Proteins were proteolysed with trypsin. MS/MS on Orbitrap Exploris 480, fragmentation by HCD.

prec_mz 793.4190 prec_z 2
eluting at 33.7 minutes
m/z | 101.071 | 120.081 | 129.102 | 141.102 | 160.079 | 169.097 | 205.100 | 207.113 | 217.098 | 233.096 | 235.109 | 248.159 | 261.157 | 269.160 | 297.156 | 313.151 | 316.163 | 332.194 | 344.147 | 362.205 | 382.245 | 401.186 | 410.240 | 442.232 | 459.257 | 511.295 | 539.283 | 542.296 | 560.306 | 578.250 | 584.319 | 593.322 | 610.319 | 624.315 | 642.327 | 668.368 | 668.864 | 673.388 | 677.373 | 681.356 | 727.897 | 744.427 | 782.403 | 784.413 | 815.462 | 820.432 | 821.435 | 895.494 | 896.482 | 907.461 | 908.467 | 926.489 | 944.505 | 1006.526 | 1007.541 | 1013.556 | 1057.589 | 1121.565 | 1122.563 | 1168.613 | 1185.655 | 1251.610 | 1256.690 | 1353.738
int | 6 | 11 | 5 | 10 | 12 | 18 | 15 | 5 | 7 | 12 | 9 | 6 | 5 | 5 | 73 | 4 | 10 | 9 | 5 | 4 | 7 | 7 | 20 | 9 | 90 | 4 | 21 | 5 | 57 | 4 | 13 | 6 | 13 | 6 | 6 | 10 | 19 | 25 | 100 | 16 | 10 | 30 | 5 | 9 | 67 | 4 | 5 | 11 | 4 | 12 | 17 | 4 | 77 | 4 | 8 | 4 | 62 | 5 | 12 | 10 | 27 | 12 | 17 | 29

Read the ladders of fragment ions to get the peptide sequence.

The precursor at m/z 793.4190, charge 2+, has a neutral mass of 1584.823 Da.

Reading from the C-terminal end, the y series starts at water plus a proton (19.018):
y2 248.159: +229.141 = tentatively K + T, order unknown
y3 362.205: +114.046 = N
y4 459.257: +97.052 = P
y5 560.306: +101.049 = T
y6 673.388: +113.082 = L/I
y7 744.427: +71.039 = A
y8 815.462: +71.035 = A
y9 944.505: +129.043 = E
y10 1057.589: +113.084 = L/I
y11 1185.655: +128.066 = Q
y12 1256.690: +71.035 = A
y13 1353.738: +97.048 = P
What is left from the last y ion to MH+: 232.09 = tentatively M + T, order unknown

The b series goes from the N-terminus, and its starting value is a proton (1.007):
b2 233.096: +232.089 = tentatively M + T, order unknown
b4 401.186: +168.090 = tentatively A + P, order unknown
b6 642.327: +241.141 = tentatively L/I + Q, order unknown

Result: [gap 232.089]PAQLEAALTPN[gap 229.141], incomplete where a mass is shown. Leu and Ile weigh the same, so both are written L.

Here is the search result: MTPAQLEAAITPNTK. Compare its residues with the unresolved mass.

The gap of 232.089 is MT, calculated 232.088.
The gap of 229.141 is TK, calculated 229.143.
Peptide mass: 1584.818 Da (calculated).

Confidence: very strong
Peak labels: {"y13^2": 677.373, "y4": 459.257, "y9": 944.505, "int(PAQ)": 297.156, "y8": 815.462, "y10": 1057.589, "y5": 560.306, "y7": 744.427, "y13": 1353.738, "y11": 1185.655, "y6": 673.388, "int(PAQLE)": 539.283, "int(PAQL)": 410.240, "y13-NH3^2": 668.864, "int(PA)": 169.097, "y12": 1256.690, "a2": 205.100, "int(PAQLEA)": 610.319, "y11-H2O^2": 584.319, "b2": 233.096, "int(PA-CO)": 141.102, "y11-NH3": 1168.613, "y14^2": 727.897, "y13-H2O^2": 668.368, "parent-H2O^2": 784.413, "y4-NH3": 442.232, "b4": 401.186, "b6-H2O": 624.315, "y11^2": 593.322, "Imm-Q": 101.071, "b6": 642.327, "y2": 248.159, "y1-H2O": 129.102, "y5-H2O": 542.296, "int(TPN)": 313.151, "y3": 362.205, "y9-H2O": 926.489}
Probably co-isolated: FSVEDVSNFNIANK, charge 2, m/z 792.39; its peaks: b2 235.109, y2 261.157, y3 332.194, b5 578.250, y7 820.432, y8 907.461, y9 1006.526, y10 1121.565